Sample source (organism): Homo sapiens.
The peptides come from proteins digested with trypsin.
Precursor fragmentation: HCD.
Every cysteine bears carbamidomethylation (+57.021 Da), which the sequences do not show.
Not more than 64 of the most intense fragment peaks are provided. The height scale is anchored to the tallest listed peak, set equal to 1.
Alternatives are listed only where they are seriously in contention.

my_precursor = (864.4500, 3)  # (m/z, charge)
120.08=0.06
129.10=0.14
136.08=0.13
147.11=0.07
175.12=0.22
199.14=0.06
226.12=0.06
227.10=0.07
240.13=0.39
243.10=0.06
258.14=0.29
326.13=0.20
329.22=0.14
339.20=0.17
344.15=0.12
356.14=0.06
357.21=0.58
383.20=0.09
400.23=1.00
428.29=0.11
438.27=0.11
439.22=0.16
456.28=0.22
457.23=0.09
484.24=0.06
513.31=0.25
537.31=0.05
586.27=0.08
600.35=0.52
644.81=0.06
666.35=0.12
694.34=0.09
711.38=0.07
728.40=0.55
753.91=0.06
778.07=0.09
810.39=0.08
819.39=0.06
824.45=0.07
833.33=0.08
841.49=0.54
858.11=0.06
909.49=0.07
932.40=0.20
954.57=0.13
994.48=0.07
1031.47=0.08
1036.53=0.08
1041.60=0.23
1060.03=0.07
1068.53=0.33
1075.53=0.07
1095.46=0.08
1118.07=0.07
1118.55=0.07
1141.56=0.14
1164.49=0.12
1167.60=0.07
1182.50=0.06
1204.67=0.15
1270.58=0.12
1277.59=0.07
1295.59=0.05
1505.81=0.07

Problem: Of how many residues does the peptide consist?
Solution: 23 residues.

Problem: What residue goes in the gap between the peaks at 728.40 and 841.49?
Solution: Delta = 113.09; match: leucine or isoleucine (L/I) (residue mass 113.08).

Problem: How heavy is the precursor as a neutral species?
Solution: 2590.328 Da, from (m/z − 1.00728) × 3.

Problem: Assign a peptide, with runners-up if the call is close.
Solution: ASVVVPEEKM[Oxidation]SDVYSILQSIPQR (very strong, 99%)

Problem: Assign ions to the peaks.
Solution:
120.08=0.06 ?
129.10=0.14 ?
136.08=0.13 immonium Y
147.11=0.07 ?
175.12=0.22 y1
199.14=0.06 VV internal
226.12=0.06 PQ internal
227.10=0.07 PE internal
240.13=0.39 b3-H2O
243.10=0.06 ?
258.14=0.29 b3
326.13=0.20 ?
329.22=0.14 a4
339.20=0.17 b4-H2O
344.15=0.12 ?
356.14=0.06 PEE internal
357.21=0.58 b4
383.20=0.09 y3-NH3
400.23=1.00 y3
428.29=0.11 a5
438.27=0.11 b5-H2O
439.22=0.16 ?
456.28=0.22 b5
457.23=0.09 ?
484.24=0.06 PEEK internal
513.31=0.25 y4
537.31=0.05 ?
586.27=0.08 ?
600.35=0.52 y5
644.81=0.06 b12(2+)
666.35=0.12 ?
694.34=0.09 b13(2+)
711.38=0.07 y6-NH3
728.40=0.55 y6
753.91=0.06 ?
778.07=0.09 ?
810.39=0.08 b15-H2O(2+)
819.39=0.06 b15(2+)
824.45=0.07 y7-NH3
833.33=0.08 ?
841.49=0.54 y7
858.11=0.06 ?
909.49=0.07 ?
932.40=0.20 ?
954.57=0.13 y8
994.48=0.07 ?
1031.47=0.08 ?
1036.53=0.08 ?
1041.60=0.23 y9
1060.03=0.07 y18-NH3(2+)
1068.53=0.33 y18(2+)
1075.53=0.07 ?
1095.46=0.08 ?
1118.07=0.07 y19(2+)
1118.55=0.07 ?
1141.56=0.14 ?
1164.49=0.12 ?
1167.60=0.07 y20(2+)
1182.50=0.06 ?
1204.67=0.15 y10
1270.58=0.12 ?
1277.59=0.07 ?
1295.59=0.05 ?
1505.81=0.07 y13

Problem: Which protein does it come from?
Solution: Exostosin-2 (EXT2, Q93063), residues 361 to 383.

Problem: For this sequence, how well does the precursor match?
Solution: theoretical_mz=864.4510; error=-1.2 ppm.

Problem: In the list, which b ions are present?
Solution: b3, b4, b5, b12, b13 and b15.

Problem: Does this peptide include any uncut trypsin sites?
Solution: 1, namely after K9.